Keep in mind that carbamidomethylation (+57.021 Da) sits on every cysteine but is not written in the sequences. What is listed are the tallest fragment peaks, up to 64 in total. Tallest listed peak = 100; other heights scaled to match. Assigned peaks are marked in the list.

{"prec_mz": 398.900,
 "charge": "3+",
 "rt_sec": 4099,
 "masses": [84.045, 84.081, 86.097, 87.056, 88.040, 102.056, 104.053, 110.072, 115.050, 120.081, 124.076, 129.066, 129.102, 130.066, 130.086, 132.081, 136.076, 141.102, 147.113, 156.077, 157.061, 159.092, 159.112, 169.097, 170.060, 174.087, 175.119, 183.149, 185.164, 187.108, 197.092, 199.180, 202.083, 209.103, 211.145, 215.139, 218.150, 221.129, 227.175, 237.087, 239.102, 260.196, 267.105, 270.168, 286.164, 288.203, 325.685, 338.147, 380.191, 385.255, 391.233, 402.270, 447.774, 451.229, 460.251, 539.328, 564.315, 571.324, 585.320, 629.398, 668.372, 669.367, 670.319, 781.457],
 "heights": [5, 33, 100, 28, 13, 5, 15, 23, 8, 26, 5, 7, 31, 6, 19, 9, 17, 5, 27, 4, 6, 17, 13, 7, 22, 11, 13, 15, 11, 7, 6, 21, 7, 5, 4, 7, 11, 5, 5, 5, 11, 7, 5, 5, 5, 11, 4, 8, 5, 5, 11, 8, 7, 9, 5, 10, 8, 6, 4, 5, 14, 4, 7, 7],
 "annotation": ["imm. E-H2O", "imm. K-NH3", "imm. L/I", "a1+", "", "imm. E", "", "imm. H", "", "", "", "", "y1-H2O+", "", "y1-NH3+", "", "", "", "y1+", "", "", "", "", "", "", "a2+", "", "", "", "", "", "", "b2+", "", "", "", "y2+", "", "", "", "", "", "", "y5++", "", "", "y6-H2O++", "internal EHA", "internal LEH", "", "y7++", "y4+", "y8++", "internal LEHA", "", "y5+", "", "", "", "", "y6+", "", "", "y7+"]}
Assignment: NSVLLEHAIAK (prob. 0.99)
Intensity explained: 51%
Cleavages seen: 8 of 10
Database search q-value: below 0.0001
Measured neutral mass: 1193.678 Da
Stretches of unproven order: N1-S2, A8-I9

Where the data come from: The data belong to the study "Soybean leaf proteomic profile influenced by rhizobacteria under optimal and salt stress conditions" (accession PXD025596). The sample was obtained from Glycine max. The sample: material: leaf; setting: growth chamber, vermiculite; time: 28 days after planting. Proteolytic enzyme: trypsin. Acquisition was done on Q Exactive HF.